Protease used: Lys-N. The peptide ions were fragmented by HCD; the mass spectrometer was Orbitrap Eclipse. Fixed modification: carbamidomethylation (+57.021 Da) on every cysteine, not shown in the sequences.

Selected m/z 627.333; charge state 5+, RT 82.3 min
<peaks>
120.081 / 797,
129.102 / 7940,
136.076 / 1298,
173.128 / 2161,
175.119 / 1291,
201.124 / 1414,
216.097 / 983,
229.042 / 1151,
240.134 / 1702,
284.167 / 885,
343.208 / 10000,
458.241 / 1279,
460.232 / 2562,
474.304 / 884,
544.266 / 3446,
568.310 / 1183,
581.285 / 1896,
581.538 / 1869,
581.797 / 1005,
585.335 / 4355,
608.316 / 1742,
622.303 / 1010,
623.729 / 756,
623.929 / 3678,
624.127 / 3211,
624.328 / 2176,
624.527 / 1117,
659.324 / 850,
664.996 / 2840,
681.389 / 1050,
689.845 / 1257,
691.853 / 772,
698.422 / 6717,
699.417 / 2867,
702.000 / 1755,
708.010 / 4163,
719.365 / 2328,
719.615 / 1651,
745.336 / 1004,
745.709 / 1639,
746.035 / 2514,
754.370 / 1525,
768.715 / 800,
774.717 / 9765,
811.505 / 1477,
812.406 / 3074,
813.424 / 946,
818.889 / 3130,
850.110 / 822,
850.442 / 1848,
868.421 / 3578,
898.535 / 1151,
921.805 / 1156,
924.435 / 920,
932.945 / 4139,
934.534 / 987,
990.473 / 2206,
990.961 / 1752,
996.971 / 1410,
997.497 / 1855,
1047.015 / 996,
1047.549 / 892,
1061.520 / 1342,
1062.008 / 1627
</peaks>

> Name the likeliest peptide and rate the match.
KLQSQLLSIEKEVEEYKNFRPDDPAR
Probability: 99%
Close rivals: n/a

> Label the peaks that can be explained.
343.208 → y3+
774.717 → y19+++
698.422 → b6+
585.335 → b5+
708.010 → y17+++
932.945 → y15++
623.929 → precursor-NH3^5
868.421 → y14++
544.266 → y9++
624.127 → precursor-NH3^5 13C
818.889 → y13++
812.406 → y20+++
664.996 → y16+++
460.232 → y11+++
624.328 → precursor-NH3^5 13C2
173.128 → int(LS-CO)
850.442 → y21+++ 13C
608.316 → y10++
745.709 → y18+++
754.370 → y12++
811.505 → b7+
201.124 → int(LS)
1061.520 → y17++
136.076 → Imm-Y
175.119 → y1+
458.241 → y4+
689.845 → y11++
568.310 → b5-NH3+
921.805 → y23+++
898.535 → b8+
624.527 → precursor-NH3^5 13C3
681.389 → b6-NH3+
622.303 → y15+++
216.097 → int(QS)
924.435 → y15-NH3++
284.167 → b5-H2O++
850.110 → y21+++
120.081 → Imm-F
623.729 → precursor-H2O^5

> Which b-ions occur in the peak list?
b5, b6, b7 and b8.

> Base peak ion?
The ion at m/z 343.208 is y3+, corresponding to the last 3 residues (PAR), charge 1+.